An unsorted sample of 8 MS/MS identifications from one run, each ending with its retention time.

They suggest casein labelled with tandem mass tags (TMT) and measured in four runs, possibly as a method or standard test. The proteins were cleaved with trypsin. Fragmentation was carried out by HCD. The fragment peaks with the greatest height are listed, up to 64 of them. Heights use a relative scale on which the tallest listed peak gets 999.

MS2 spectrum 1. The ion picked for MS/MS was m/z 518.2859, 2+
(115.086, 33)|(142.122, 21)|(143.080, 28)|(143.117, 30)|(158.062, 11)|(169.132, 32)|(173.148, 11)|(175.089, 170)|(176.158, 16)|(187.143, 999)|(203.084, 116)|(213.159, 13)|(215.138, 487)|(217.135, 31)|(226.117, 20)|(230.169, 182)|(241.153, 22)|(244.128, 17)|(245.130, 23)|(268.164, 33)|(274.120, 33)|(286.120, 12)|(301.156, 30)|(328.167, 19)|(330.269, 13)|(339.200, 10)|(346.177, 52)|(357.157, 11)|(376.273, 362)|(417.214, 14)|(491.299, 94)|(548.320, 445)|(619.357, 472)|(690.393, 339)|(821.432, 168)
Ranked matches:
1) TLMAAGDK[+229.1629]: 0.99
Ion assignments: 115.086 -> internal-AA-CO, 143.080 -> internal-AA, 175.089 -> internal-MA-CO, 187.143 -> a2, 203.084 -> internal-MA, 215.138 -> b2, 217.135 -> internal-LM-CO, 230.169 -> intact tag, 245.130 -> internal-LM, 274.120 -> internal-MAA, 328.167 -> b3-H2O, 346.177 -> b3, 376.273 -> y1, 417.214 -> b4, 491.299 -> y2, 548.320 -> y3, 619.357 -> y4, 690.393 -> y5, 821.432 -> y6
Eluted at 12.1 min

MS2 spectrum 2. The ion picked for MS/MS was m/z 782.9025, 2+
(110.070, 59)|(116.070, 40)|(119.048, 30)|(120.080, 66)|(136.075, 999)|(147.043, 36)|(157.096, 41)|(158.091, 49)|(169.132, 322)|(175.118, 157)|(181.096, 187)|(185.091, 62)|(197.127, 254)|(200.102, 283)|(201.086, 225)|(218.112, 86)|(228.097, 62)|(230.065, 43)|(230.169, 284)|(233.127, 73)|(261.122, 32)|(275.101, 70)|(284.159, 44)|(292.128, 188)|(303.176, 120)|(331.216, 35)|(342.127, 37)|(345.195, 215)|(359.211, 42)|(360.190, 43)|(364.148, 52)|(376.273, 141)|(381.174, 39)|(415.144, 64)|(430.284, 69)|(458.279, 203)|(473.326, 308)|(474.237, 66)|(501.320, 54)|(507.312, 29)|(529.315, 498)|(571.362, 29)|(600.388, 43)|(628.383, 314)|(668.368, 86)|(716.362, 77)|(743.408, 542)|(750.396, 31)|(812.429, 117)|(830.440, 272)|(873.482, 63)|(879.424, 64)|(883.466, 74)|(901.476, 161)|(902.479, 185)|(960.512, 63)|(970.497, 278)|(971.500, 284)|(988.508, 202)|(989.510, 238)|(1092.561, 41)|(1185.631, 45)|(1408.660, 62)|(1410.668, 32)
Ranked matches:
1) [+229.1629]-DLAVDSASPVYQA: 0.99
Ion assignments: 136.075 -> Y immonium, 157.096 -> internal-SP-CO, 169.132 -> internal-PV-CO, 185.091 -> internal-SP, 197.127 -> internal-PV, 200.102 -> y2-H2O, 201.086 -> y2-NH3, 218.112 -> y2, 230.169 -> intact tag, 284.159 -> internal-SPV, 292.128 -> internal-YQ, 345.195 -> b1, 360.190 -> internal-PVY, 364.148 -> y3-NH3, 381.174 -> y3, 430.284 -> a2, 458.279 -> b2, 501.320 -> a3, 529.315 -> b3, 600.388 -> a4, 628.383 -> b4, 743.408 -> b5, 812.429 -> b6-H2O, 830.440 -> b6, 873.482 -> a7, 883.466 -> b7-H2O, 901.476 -> b7, 902.479 -> b7 iso1, 960.512 -> a8, 970.497 -> b8-H2O, 971.500 -> b8-H2O iso1, 988.508 -> b8, 989.510 -> b8 iso1
Eluted at 20.3 min

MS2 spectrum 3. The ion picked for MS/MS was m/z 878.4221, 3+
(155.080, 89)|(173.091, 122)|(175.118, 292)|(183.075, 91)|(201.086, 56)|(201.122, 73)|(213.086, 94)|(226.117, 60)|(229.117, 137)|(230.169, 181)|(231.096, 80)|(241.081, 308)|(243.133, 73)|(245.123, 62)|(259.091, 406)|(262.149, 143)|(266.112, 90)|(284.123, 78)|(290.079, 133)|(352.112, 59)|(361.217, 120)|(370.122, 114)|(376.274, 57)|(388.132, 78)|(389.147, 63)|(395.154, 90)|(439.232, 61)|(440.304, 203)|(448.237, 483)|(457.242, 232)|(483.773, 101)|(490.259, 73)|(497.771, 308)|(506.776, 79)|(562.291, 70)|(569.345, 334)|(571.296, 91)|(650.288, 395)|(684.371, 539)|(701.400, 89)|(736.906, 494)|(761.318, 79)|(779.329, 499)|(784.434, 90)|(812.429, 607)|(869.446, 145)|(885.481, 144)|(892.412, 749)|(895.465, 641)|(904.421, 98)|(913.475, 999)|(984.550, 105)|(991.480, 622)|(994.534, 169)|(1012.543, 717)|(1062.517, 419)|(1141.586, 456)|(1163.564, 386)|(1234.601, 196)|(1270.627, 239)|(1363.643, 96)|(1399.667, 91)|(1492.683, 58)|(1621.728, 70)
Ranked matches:
1) [+229.1629]-PLEDQTVEEEATAVLEC[+57.0215]EVSR: 0.99
Ion assignments: 155.080 -> internal-AT-H2O, 173.091 -> internal-AT, 175.118 -> y1, 183.075 -> internal-EA-H2O, 201.086 -> internal-EA, 201.122 -> internal-TV, 229.117 -> internal-VE, 230.169 -> intact tag, 231.096 -> internal-EE-CO, 241.081 -> internal-EE-H2O, 243.133 -> internal-LE, 245.123 -> y2-NH3, 259.091 -> internal-EE, 262.149 -> y2, 290.079 -> internal-EC[+57.0215], 361.217 -> y3, 370.122 -> internal-EEE-H2O, 388.132 -> internal-EEE, 389.147 -> internal-C[+57.0215]EV, 440.304 -> b2, 490.259 -> y4, 569.345 -> b3, 650.288 -> y5, 684.371 -> b4, 761.318 -> y6-H2O, 779.329 -> y6, 784.434 -> a5, 812.429 -> b5, 885.481 -> a6, 892.412 -> y7, 895.465 -> b6-H2O, 913.475 -> b6, 984.550 -> a7, 991.480 -> y8, 994.534 -> b7-H2O, 1012.543 -> b7, 1062.517 -> y9, 1141.586 -> b8, 1163.564 -> y10, 1234.601 -> y11, 1270.627 -> b9, 1363.643 -> y12, 1399.667 -> b10, 1492.683 -> y13, 1621.728 -> y14
Eluted at 34.9 min

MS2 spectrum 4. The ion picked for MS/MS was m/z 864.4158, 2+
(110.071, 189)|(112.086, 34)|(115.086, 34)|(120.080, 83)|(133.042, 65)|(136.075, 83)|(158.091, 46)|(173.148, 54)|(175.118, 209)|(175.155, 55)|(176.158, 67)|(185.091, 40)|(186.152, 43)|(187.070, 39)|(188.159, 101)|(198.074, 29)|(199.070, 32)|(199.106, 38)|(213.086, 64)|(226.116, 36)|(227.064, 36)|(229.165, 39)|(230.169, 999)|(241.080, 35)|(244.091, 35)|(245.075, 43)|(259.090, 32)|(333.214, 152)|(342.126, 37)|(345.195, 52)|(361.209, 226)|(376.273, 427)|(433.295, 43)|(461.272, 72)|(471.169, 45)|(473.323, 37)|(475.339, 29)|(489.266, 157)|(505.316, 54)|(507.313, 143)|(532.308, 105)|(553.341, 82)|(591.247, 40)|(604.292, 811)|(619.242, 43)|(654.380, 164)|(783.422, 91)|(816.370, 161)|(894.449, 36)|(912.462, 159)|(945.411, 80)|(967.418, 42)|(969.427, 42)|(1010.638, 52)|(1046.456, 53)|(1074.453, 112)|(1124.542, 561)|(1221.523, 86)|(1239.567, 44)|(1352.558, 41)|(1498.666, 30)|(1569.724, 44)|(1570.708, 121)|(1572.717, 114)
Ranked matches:
1) [+229.1629]-MQDPDEEFMK[+229.1629]: 0.99
Ion assignments: 120.080 -> F immonium, 185.091 -> internal-DP-CO, 213.086 -> internal-DP, 227.064 -> internal-DE-H2O, 230.169 -> intact tag, 241.080 -> internal-EE-H2O, 244.091 -> internal-QD, 245.075 -> internal-DE, 259.090 -> internal-EE, 333.214 -> a1, 342.126 -> internal-PDE, 361.209 -> b1, 376.273 -> y1, 461.272 -> a2, 471.169 -> internal-PDEE, 489.266 -> b2, 507.313 -> y2, 604.292 -> b3, 654.380 -> y3, 783.422 -> y4, 816.370 -> b5, 894.449 -> y5-H2O, 912.462 -> y5, 945.411 -> b6, 1046.456 -> a7, 1074.453 -> b7, 1124.542 -> y7, 1221.523 -> b8, 1239.567 -> y8, 1352.558 -> b9
Eluted at 20.0 min

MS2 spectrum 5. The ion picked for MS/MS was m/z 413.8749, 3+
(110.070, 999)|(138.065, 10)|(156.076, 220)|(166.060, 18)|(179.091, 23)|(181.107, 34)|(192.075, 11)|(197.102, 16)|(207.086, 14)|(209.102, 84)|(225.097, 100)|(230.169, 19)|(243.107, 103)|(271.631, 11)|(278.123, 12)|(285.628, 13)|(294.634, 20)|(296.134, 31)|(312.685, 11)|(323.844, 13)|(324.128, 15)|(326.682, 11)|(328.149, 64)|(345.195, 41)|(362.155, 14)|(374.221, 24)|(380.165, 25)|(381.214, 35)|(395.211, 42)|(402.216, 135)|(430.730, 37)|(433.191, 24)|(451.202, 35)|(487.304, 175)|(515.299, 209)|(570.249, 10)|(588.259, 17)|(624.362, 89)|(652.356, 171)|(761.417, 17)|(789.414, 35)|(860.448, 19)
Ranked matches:
1) [+229.1629]-DGLHHAHSH: 0.99
Ion assignments: 110.070 -> H immonium, 138.065 -> y1-H2O, 156.076 -> y1, 181.107 -> internal-HA-CO, 209.102 -> internal-HA, 225.097 -> y2-H2O, 230.169 -> intact tag, 243.107 -> y2, 278.123 -> internal-AHS-H2O, 285.628 -> y5-H2O++, 294.634 -> y5++, 296.134 -> internal-AHS, 326.682 -> b4++, 345.195 -> b1, 362.155 -> y3-H2O, 374.221 -> a2, 380.165 -> y3, 395.211 -> b5++, 402.216 -> b2, 430.730 -> b6++, 433.191 -> y4-H2O, 451.202 -> y4, 487.304 -> a3, 515.299 -> b3, 570.249 -> y5-H2O, 588.259 -> y5, 624.362 -> a4, 652.356 -> b4, 761.417 -> a5, 789.414 -> b5, 860.448 -> b6
Eluted at 5.9 min

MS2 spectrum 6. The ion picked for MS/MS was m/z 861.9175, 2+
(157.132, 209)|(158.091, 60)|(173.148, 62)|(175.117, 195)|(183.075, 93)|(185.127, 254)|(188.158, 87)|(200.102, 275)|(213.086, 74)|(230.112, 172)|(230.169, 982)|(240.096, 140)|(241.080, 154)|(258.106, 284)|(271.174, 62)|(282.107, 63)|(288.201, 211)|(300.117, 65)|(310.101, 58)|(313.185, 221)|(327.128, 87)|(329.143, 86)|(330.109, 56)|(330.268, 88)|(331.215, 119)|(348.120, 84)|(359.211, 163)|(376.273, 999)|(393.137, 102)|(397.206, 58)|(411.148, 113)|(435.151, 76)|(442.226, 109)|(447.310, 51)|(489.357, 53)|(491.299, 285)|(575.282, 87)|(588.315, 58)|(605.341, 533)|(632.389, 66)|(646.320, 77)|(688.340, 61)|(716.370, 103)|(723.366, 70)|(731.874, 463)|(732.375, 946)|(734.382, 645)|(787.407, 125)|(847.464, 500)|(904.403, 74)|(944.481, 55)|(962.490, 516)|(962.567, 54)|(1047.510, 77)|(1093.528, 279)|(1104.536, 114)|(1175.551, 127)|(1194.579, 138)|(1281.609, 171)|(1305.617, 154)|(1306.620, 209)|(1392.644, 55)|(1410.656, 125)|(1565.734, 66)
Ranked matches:
1) LAQESTMDIENDK[+229.1629]: 0.99
Ion assignments: 157.132 -> a2, 185.127 -> b2, 200.102 -> internal-AQ, 230.112 -> internal-QE-CO, 230.169 -> intact tag, 240.096 -> internal-QE-H2O, 258.106 -> internal-QE, 313.185 -> b3, 329.143 -> internal-AQE, 330.109 -> internal-TMD-H2O, 348.120 -> internal-TMD, 376.273 -> y1, 435.151 -> internal-STMD, 442.226 -> b4, 491.299 -> y2, 588.315 -> y3-NH3, 605.341 -> y3, 716.370 -> y4-H2O, 734.382 -> y4, 847.464 -> y5, 944.481 -> y6-H2O, 962.490 -> y6, 1093.528 -> y7, 1194.579 -> y8, 1281.609 -> y9, 1392.644 -> y10-H2O, 1410.656 -> y10
Eluted at 14.9 min

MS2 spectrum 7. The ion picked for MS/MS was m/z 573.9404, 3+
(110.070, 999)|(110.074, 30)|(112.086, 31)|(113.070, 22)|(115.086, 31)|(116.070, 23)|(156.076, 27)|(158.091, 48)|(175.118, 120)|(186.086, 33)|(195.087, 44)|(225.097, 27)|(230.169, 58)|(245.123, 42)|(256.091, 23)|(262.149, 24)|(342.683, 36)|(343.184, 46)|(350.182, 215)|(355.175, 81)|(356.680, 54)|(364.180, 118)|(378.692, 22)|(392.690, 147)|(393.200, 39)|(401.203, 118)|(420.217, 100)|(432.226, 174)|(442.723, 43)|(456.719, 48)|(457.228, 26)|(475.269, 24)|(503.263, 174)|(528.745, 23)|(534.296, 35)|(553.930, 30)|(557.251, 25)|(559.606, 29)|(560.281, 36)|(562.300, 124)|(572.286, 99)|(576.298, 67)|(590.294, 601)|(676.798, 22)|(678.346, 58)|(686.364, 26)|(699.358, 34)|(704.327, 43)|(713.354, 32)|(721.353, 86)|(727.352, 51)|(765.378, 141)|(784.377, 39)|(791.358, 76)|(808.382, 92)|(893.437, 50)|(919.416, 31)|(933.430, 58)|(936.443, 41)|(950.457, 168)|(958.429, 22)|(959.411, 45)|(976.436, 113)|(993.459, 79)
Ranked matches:
1) [+229.1629]-SDASHGQSGSR[+0.9840]SASR: 0.90
Ion assignments: 110.070 -> H immonium, 112.086 -> R-NH3 immonium, 158.091 -> y1-NH3, 175.118 -> y1, 186.086 -> internal-GQ, 195.087 -> internal-HG, 225.097 -> internal-SH, 230.169 -> intact tag, 245.123 -> y2-NH3, 262.149 -> y2, 355.175 -> b5-H2O++, 364.180 -> b5++, 392.690 -> b6++, 420.217 -> y4, 432.226 -> b2, 456.719 -> b7++, 475.269 -> a3, 503.263 -> b3, 528.745 -> b9++, 557.251 -> y11-NH3++, 562.300 -> a4, 572.286 -> b4-H2O, 590.294 -> b4, 699.358 -> a5, 704.327 -> y7-NH3, 721.353 -> y7, 727.352 -> b5, 784.377 -> b6, 791.358 -> y8-NH3, 808.382 -> y8, 919.416 -> y9-NH3, 936.443 -> y9, 976.436 -> y10-NH3, 993.459 -> y10
Eluted at 6.1 min

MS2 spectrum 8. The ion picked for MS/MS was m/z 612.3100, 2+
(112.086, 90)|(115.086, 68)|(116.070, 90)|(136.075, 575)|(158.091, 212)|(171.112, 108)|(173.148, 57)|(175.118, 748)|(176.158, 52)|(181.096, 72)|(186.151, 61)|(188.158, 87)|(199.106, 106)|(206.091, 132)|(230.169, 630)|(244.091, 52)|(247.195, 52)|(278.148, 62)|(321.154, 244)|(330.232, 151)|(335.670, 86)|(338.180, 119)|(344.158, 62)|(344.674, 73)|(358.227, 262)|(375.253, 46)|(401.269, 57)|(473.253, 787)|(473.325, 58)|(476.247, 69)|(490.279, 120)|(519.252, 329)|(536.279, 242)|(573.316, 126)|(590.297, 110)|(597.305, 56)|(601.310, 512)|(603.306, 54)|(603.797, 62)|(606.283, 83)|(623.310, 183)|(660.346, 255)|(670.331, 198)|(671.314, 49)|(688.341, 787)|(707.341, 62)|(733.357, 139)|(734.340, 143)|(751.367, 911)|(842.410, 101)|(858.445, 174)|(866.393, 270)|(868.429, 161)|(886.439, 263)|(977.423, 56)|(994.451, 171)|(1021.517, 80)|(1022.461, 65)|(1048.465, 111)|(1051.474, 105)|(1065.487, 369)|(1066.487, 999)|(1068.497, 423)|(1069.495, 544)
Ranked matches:
1) [+229.1629]-QDQSPTYR: 0.99
Ion assignments: 112.086 -> R-NH3 immonium, 136.075 -> Y immonium, 158.091 -> y1-NH3, 171.112 -> internal-PT-CO, 175.118 -> y1, 181.096 -> internal-PT-H2O, 199.106 -> internal-PT, 230.169 -> intact tag, 244.091 -> internal-DQ, 321.154 -> y2-NH3, 330.232 -> a1, 338.180 -> y2, 358.227 -> b1, 473.253 -> b2, 519.252 -> y4-NH3, 536.279 -> y4, 573.316 -> a3, 601.310 -> b3, 603.306 -> precursor-H2O++, 603.797 -> precursor-NH3++, 606.283 -> y5-NH3, 623.310 -> y5, 660.346 -> a4, 670.331 -> b4-H2O, 671.314 -> b4-NH3, 688.341 -> b4, 733.357 -> y6-H2O, 734.340 -> y6-NH3, 751.367 -> y6, 858.445 -> a6, 866.393 -> y7, 868.429 -> b6-H2O, 886.439 -> b6
Eluted at 8.6 min